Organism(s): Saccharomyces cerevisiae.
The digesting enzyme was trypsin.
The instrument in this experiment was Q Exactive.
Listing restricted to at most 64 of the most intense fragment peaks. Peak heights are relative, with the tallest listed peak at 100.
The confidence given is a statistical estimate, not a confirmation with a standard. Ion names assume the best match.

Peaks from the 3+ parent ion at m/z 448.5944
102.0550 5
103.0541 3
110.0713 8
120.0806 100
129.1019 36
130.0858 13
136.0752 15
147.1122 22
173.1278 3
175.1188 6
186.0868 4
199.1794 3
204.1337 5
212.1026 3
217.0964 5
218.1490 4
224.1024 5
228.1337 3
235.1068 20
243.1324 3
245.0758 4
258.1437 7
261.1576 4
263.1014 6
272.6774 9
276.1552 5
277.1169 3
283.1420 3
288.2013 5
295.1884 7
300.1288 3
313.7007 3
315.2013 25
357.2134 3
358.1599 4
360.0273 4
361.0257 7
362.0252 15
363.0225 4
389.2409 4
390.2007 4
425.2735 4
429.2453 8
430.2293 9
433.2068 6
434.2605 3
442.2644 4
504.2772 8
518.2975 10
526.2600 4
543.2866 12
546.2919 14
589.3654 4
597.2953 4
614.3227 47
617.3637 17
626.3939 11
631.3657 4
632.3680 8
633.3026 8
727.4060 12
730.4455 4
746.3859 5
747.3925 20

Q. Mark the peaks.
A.
147.11  y1 +K
218.15  y2 +A
315.20  y3 +P
429.25  y4 +N
543.29  y5 +N
614.32  y6 +A
727.41  y7 +I
357.21  b3 +VKE
504.28  b4 +F
617.36  b5 +L
730.45  b6 +I
129.10  y1-H2O
130.09  y1-NH3
526.26  y5-NH3
597.30  y6-NH3
589.37  a5
186.09  int(AN)
212.10  int(NP)
258.14  int(KE)
261.16  int(FL)
277.12  int(EF)
300.13  int(ANN)
390.20  int(EFL)
518.30  int(KEFL)
102.06  imm. E
120.08  imm. F

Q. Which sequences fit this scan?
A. VKEFLIANNPAK
Certainty: almost certain, 99%
Close rivals: n/a

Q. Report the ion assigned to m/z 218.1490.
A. What appears at m/z 218.1490 is y2, namely the last 2 residues (AK), charge 1+.